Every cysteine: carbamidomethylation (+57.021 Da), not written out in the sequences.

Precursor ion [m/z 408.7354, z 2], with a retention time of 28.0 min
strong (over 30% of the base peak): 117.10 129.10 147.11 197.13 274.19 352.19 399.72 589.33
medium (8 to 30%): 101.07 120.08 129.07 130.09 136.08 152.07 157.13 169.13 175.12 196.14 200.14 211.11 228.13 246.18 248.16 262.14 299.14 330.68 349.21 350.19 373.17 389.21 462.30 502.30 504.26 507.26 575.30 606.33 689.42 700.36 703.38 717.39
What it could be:
  VQSLDVR: 90%
Elemental formula: C34H61N11O12; Precursor error: +7.5 ppm; Neutral mass: 815.456 Da; Stretches of unproven order: none
Labelled peaks: y1 = 175.12, y2 = 274.19, y3 = 389.21, y4 = 502.30, y5 = 589.33, y6 = 717.39, b2 = 228.13, y6-NH3 = 700.36, y6-H2O 2+ = 350.19, b2-NH3 = 211.11, a2 = 200.14, imm Q = 101.07

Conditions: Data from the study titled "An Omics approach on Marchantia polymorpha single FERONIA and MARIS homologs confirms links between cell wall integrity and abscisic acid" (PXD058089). Species: Marchantia polymorpha. Sample details: run type: fraction series; material: thallus with rhizoids; pooled conditions: Tak-1, Tak-2, Mpfer-1, Mpmri-1; extract: strong cation exchange fractionation; fraction: SCX fraction 5. Digestion: trypsin. Instrument: Q Exactive Plus (fragmentation by HCD).